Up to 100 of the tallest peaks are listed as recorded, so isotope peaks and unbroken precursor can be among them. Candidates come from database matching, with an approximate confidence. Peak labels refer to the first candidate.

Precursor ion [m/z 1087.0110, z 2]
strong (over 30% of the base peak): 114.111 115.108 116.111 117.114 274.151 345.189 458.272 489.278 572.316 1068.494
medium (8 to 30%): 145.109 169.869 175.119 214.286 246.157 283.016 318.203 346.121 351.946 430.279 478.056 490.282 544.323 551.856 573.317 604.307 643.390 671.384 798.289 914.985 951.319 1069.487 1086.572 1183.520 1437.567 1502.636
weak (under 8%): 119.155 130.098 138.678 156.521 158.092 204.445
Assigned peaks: 175.119 is y1, 489.278 is y5, 604.307 is y6, 1068.494 is y10, 1183.520 is y11, 1502.636 is y14, 274.151 is b1, 345.189 is b2, 458.272 is b3, 572.316 is b4, 671.384 is b5, 158.092 is y1-NH3, 246.157 is a1, 430.279 is a3, 544.323 is a4, 643.390 is a5, 145.109 is tag ion, 114.111 is tag reporter, 115.108 is tag reporter, 116.111 is tag reporter, 117.114 is tag reporter, 490.282 is y5 M+1, 573.317 is b4 M+1
Sequence: (itraq4)-EALNVFGDDYATEDGTGVR (prob. 99%)
PTMs: an iTRAQ 4-plex tag on the N-terminus
Mass error: -0.8 ppm
Intensity explained: 81%
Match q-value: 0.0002
Protein match: UDP-glucose 4-epimerase (Gale, Q8R059)
Location: 220-238
Observed mass: 2172.007 Da
Order taken from the database: F6-D8, Y10-E13, G15-V18

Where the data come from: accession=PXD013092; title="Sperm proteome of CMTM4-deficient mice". The sample material stems from Mus musculus. Cmtm4 knockout mice made by CRISPR-Cas9 show male infertility. Sperm proteins from pooled knockout and wild-type mice were compared by iTRAQ-labelled quantitative proteomics. Sample conditions: material: sperm; itraq mix: Cmtm4 knockout and wild type. Cleaved with trypsin. MS instrument: Q Exactive.